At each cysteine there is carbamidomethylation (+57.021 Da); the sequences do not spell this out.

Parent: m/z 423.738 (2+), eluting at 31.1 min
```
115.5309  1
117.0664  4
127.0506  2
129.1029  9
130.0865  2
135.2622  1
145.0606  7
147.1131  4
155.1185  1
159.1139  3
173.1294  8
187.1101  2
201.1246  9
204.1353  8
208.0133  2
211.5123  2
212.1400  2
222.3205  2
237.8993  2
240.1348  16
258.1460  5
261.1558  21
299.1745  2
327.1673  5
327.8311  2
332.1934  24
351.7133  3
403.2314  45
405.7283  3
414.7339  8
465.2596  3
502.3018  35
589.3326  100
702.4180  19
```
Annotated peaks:
147.1131 y1 +K
204.1353 y2 +G
261.1558 y3 +G
332.1934 y4 +A
403.2314 y5 +A
502.3018 y6 +V
589.3326 y7 +S
702.4180 y8 +L
351.7133 y8 2+
145.0606 b2 +GS
258.1460 b3 +L
129.1029 y1-H2O
130.0865 y1-NH3
187.1101 y2-NH3
127.0506 b2-H2O
240.1348 b3-H2O
327.1673 b4-H2O
117.0664 a2
414.7339 precursor-H2O 2+
173.1294 int SL-CO
201.1246 int SL
299.1745 int VAAG
Top candidate: GSLSVAAGGK, near certain, 99%
Modifications: none
Chemical formula: C35H63N11O13
Theoretical neutral mass: 845.4607 Da
From protein: Charged multivesicular body protein 2a (CHMP2A, O43633)
Protein positions: 187-196
Measured neutral mass: 845.461 Da

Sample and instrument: The sample derives from Homo sapiens. Fragmentation technique: HCD.